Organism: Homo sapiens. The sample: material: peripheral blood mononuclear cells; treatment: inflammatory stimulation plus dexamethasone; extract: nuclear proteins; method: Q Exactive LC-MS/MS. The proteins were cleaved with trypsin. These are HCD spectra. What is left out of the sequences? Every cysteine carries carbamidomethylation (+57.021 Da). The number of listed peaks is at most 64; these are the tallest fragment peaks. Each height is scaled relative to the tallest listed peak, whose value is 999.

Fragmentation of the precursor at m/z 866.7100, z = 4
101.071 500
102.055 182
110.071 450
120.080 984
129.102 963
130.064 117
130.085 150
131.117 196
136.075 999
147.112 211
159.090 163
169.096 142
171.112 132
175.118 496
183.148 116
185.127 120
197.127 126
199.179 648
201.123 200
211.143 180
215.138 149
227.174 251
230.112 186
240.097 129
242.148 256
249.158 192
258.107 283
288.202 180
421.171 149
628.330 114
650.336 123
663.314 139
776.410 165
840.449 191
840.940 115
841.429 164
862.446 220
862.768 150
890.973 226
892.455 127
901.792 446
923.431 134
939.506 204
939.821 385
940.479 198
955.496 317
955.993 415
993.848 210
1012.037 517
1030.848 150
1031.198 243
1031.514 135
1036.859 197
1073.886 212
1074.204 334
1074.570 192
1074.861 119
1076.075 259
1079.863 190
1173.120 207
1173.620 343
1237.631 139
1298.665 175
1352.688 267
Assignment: ILQEYITQEGHKLETGAPRPPATVTNAVSWR at M+1
Estimated probability: 0.90
Calculated mass: 3461.8056 Da
Intensity explained: 50%
Taxon: Homo sapiens
Precursor neutral mass: 3462.811 Da (M+1 peak)
Labelled peaks:
101.071 500 imm(Q)
102.055 182 imm(E)
110.071 450 imm(H)
120.080 984 ?
129.102 963 ?
130.064 117 ?
130.085 150 ?
131.117 196 ?
136.075 999 imm(Y)
147.112 211 ?
159.090 163 imm(W)
169.096 142 ?
171.112 132 ?
175.118 496 y1
183.148 116 ?
185.127 120 ?
197.127 126 ?
199.179 648 a2
201.123 200 ?
211.143 180 ?
215.138 149 ?
227.174 251 b2
230.112 186 internal-TGA
240.097 129 ?
242.148 256 ?
249.158 192 ?
258.107 283 ?
288.202 180 ?
421.171 149 internal-QEY
628.330 114 ?
650.336 123 ?
663.314 139 ?
776.410 165 y14++
840.449 191 y16++
840.940 115 ?
841.429 164 ?
862.446 220 ?
862.768 150 ?
890.973 226 y17++
892.455 127 b15++
901.792 446 y25+++
923.431 134 ?
939.506 204 y26+++
939.821 385 ?
940.479 198 ?
955.496 317 y18++
955.993 415 y18++ isotope
993.848 210 y27+++
1012.037 517 y19++
1030.848 150 ?
1031.198 243 ?
1031.514 135 ?
1036.859 197 y28+++
1073.886 212 ?
1074.204 334 ?
1074.570 192 b19-NH3++
1074.861 119 ?
1076.075 259 y20++
1079.863 190 ?
1173.120 207 y22++
1173.620 343 y22++ isotope
1237.631 139 y23++
1298.665 175 y12
1352.688 267 ?